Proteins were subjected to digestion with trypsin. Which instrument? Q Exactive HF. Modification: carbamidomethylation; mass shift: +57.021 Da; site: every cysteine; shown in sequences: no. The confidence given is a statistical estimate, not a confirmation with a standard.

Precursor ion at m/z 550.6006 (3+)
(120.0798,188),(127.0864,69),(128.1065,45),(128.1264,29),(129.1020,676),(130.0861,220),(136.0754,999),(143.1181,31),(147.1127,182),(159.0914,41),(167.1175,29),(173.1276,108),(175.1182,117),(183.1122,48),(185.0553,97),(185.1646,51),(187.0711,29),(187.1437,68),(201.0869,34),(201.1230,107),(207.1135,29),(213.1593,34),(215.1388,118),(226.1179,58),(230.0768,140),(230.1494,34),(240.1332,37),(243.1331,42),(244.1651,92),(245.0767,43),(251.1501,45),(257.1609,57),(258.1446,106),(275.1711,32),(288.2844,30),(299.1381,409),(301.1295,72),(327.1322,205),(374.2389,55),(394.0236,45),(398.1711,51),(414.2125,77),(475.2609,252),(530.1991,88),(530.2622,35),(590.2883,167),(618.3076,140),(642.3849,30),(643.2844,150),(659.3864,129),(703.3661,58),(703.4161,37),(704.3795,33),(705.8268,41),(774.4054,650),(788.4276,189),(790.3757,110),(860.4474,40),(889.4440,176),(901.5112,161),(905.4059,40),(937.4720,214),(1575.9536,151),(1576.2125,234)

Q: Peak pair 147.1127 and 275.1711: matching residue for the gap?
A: gap=128.0584; residue=glutamine (Q); residue mass=128.0586

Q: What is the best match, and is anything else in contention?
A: DNYHLFNKDEVQK
Chance of being right: 99%

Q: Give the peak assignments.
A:
- imm Y, 136.0754
- y1-H2O, 129.1020
- y1-NH3, 130.0861
- imm F, 120.0798
- y1, 147.1127
- b5, 643.2844
- y5, 618.3076
- b2, 230.0768
- y2-NH3, 258.1446
- b4, 530.1991
- internal YHL, 414.2125
- y2-H2O, 257.1609
- y3, 374.2389
- y7, 860.4474
- y2, 275.1711
Further peaks fit a co-eluting peptide: YYAIDTGAAR [z=2] - y1 175.1182, b2 327.1322, b3 398.1711, y5 475.2609, y6 590.2883, y8 774.4054, y9 937.4720